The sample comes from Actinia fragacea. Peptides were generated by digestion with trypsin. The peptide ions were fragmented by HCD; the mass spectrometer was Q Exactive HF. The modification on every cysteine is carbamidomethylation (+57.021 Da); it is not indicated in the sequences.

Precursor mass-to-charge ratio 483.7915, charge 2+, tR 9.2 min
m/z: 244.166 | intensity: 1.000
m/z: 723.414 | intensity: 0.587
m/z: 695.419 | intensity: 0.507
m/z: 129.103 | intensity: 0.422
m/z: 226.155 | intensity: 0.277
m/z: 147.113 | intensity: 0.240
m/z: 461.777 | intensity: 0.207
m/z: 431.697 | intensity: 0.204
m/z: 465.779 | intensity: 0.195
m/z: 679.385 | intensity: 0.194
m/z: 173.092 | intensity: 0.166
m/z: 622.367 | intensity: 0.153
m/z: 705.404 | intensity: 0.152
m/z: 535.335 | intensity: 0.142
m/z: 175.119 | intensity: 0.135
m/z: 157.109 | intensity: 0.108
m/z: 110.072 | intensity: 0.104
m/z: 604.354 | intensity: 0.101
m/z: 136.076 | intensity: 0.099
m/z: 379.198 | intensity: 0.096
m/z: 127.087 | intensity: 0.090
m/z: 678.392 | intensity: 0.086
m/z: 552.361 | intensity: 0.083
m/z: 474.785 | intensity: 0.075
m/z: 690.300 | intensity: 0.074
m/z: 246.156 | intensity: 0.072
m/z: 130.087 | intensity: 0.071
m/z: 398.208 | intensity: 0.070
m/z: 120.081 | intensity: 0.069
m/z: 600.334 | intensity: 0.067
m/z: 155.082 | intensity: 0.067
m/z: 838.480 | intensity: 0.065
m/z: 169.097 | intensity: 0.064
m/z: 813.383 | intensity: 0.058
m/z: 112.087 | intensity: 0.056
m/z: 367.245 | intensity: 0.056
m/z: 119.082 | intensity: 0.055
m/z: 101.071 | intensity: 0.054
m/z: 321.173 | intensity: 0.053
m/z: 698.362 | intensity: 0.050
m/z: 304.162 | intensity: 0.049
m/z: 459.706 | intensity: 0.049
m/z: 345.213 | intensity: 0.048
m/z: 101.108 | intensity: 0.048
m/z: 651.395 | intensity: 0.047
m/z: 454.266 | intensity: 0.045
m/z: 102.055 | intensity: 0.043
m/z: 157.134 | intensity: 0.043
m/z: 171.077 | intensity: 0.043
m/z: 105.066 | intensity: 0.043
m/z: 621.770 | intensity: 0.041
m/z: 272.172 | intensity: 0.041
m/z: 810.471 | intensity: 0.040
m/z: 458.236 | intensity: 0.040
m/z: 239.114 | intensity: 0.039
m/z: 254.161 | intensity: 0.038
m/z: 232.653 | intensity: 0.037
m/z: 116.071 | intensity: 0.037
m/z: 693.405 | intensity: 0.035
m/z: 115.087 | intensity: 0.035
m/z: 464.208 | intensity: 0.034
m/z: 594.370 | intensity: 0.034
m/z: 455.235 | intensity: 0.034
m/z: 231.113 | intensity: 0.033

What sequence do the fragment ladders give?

The precursor ion (m/z 483.7915, charge 2+) has a neutral mass of 965.568 Da.

For the y series, read from the C-terminus and start from water plus a proton (19.018):
y1 147.113: +128.095 = K
y2 244.166: +97.053 = P
y3 345.213: +101.047 = T
y ion 600.334: +255.121 = an open gap
y ion 810.471: +210.137 = perhaps L/I + P (order unknown)
Subtract the last y ion from the whole peptide (MH+): 156.10 = R

For the b series, read from the N-terminus and start from a proton (1.007):
b2 254.161: +253.154 = perhaps P + R (order unknown)
b3 367.245: +113.084 = L/I
b5 535.335: +168.090 = perhaps A + P (order unknown)
b6 622.367: +87.032 = S
b7 723.414: +101.047 = T
Gap between the last b ion and the whole peptide (MH+, less water): 225.15 = perhaps K + P (order unknown)

Given the precursor mass, the b ion at 254.161 and the y ion at 810.471 break bonds that are 97.05 apart: P

So far the sequence reads RPL<gap 168.090>STPK, with masses in place of the unread parts. Each L may be isoleucine.

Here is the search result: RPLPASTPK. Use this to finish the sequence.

PA accounts for the 168.090 gap (calc. 168.090).
Calculated mass 965.566 Da; observed 965.568 Da.

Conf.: almost certain
Ion assignments:
101.108	imm. K
112.087	imm. R-NH3
129.103	y1-H2O
130.087	y1-NH3
147.113	y1
169.097	PA internal
226.155	y2-H2O
232.653	b4(2+)
244.166	y2
254.161	b2
345.213	y3
367.245	b3
474.785	precursor-H2O(2+)
535.335	b5
594.370	a6
600.334	y6
604.354	b6-H2O
622.367	b6
695.419	a7
705.404	b7-H2O
723.414	b7
810.471	y8